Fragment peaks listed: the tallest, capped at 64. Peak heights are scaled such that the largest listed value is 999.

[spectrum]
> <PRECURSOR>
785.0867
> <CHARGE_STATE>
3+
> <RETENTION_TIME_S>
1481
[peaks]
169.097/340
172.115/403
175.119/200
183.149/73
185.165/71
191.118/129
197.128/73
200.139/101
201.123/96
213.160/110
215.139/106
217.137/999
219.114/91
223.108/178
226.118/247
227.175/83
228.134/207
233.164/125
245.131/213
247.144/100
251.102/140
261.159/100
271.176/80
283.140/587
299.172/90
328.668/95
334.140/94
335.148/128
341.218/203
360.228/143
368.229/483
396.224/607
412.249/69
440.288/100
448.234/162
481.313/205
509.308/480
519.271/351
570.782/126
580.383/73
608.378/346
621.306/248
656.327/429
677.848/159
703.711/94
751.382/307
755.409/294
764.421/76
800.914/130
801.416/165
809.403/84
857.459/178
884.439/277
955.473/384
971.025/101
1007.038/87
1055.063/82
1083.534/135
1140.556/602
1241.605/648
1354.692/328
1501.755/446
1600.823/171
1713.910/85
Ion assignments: y1 +R = 175.12, y2 +C[+57.0215] = 335.15, y3 +L = 448.23, y4 +A = 519.27, y5 +H = 656.33, y5 2+ = 328.67, y7 +EV = 884.44, y8 +A = 955.47, y9 +Q = 1083.53, y10 +G = 1140.56, y10 2+ = 570.78, y11 +T = 1241.61, y11 2+ = 621.31, y12 +L = 1354.69, y12 2+ = 677.85, y13 +F = 1501.76, y13 2+ = 751.38, y14 +V = 1600.82, y14 2+ = 800.91, y15 +L = 1713.91, y15 2+ = 857.46, y18 2+ +GGI = 971.03, y20 2+ +PA = 1055.06, y20 3+ = 703.71, b2 +ML = 245.13, a2 = 217.14, int PA = 169.10, int LV-CO = 185.17, int LT-H2O = 197.13, int LV = 213.16, int LT = 215.14, int PAG = 226.12, int IL = 227.18, int GGI = 228.13, int FL-CO = 233.16, int VF = 247.14, int FL = 261.16, int PAGG = 283.14, int AGGI = 299.17, int GGIL = 341.22, int LVF = 360.23, int PAGGI = 396.22, int PAGGIL = 509.31, y14 2+ isotope = 801.42
Rank 1: MLPAGGILVFLTGQAEVHALC[+57.0215]R
Confidence: very strong, 99%
Alternatives: n/a
Molecular formula: C105H173N29O28S2
Matched intensity: 77%
Bonds covered: 16 of 21
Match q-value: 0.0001
Measured neutral mass: 2352.238 Da
Stretches of unproven order: M1-L2, P3-A4, G5-I7, E16-V17

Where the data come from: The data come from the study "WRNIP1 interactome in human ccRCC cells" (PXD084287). The material is from Homo sapiens. WRNIP1 was immunoprecipitated from human clear cell renal cell carcinoma 786-O cells, treated with the proteasome inhibitor MG132, to identify its binding partners by mass spectrometry. MG132-treated (6 h) 786-O cells lysed in NETN buffer; anti-WRNIP1 immunoprecipitation with protein A/G beads; SDS-PAGE, in-gel trypsin digestion; nanoLC (EASY-nLC 1000) on Q Exactive. Conditions of this sample: strain: 786-O; material: cell lysate immunoprecipitate; health: clear cell renal cell carcinoma; treatment: MG132; time: 6 h; extract: anti-WRNIP1 immunoprecipitation. Enzyme: trypsin. Acquisition: HCD on Q Exactive HF.